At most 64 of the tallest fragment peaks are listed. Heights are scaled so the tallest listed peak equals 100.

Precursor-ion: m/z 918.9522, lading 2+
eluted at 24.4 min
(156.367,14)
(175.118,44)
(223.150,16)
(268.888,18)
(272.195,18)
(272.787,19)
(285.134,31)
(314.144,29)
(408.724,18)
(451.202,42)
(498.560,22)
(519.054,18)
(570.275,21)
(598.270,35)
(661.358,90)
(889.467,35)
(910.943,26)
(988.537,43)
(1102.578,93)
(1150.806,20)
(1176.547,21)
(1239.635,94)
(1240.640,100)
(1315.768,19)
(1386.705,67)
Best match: NAQHFHNVLDTSVQAR (confident, 99%)
PTMs: none
Monoisotopic mass: 1835.9027 Da
Mass error: -7.0 ppm
Explained intensity: 78%
Protein: Prokaryotic RING finger family 4 (Fjoh_4747, A5FAM6)
Organism: Flavobacterium johnsoniae
Fragment ions: 175.118 (y1), 285.134 (internal HF), 314.144 (b3), 451.202 (b4), 570.275 (a5), 598.270 (b5), 661.358 (y6), 889.467 (y8), 988.537 (y9), 1102.578 (y10), 1176.547 (b10), 1239.635 (y11), 1240.640 (y11 iso1), 1386.705 (y12)

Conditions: In terms of species, the sample is from Flavobacterium johnsoniae UW101. Experimental condition: strain: UW101; material: soluble fraction; extract: SDS-PAGE gel bands, trypsin digest. Cleavage enzyme: trypsin. Instrument: Orbitrap Fusion Lumos.